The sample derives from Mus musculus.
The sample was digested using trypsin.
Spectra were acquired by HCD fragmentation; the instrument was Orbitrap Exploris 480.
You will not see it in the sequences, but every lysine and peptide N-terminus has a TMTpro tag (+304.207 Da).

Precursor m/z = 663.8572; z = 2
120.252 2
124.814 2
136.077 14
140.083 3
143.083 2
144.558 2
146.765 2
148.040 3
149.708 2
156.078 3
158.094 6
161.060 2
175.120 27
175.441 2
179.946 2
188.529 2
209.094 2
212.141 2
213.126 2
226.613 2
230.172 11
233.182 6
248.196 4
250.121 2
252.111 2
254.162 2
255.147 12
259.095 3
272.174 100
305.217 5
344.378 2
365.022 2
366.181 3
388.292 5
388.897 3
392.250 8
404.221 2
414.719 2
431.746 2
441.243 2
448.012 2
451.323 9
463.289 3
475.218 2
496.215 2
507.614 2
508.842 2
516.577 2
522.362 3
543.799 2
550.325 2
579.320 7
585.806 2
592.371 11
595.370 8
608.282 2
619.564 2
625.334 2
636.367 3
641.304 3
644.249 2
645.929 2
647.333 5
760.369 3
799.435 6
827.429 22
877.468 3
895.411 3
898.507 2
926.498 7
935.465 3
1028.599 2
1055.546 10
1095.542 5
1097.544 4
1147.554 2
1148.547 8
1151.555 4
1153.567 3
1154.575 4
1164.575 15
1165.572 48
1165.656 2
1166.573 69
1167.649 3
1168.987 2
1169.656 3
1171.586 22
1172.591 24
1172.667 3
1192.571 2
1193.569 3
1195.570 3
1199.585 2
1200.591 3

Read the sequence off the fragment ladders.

Neutral precursor mass: 1325.700 Da, from m/z 663.8572 at charge 2+.

y series, reading in from the C-terminus, initial value water plus a proton (19.018):
y1 175.120: +156.102 = R
y2 272.174: +97.054 = P
y(n) 935.465: +663.291 = a gap of unknown composition
From: last y ion; to: whole peptide (MH+); difference: 391.24 = S with the terminal +304.21

From a start of one proton (1.007), the b ions read from the N-terminal end:
b1 392.250: +391.243 = S with the terminal +304.21
b2 463.289: +71.039 = A
b3 550.325: +87.036 = S
b5 827.429: +277.104 = a gap, perhaps N + Y
b6 926.498: +99.069 = V
b7 1055.546: +129.048 = E
Beyond the last b ion, up to the whole peptide (MH+, less water): 253.15 = a gap, perhaps P + R

So far the sequence reads SAS[277.104]VEPR, with masses in place of the unread parts.

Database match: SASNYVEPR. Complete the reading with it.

- NY: calculated 277.106, observed 277.104
Total: 1325.690 Da calculated, 1325.700 Da from the precursor.

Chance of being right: 99%
Fragment annotation: imm. Y = 136.077 | y1-NH3 = 158.094 | y1 = 175.120 | y2-H2O = 254.162 | y2-NH3 = 255.147 | y2 = 272.174 | cleaved tag = 305.217 | b1 = 392.250 | b2 = 463.289 | b3 = 550.325 | b4-NH3 = 647.333 | y6-NH3 = 760.369 | a5 = 799.435 | b5 = 827.429 | a6 = 898.507 | b6 = 926.498 | y8 = 935.465 | b7 = 1055.546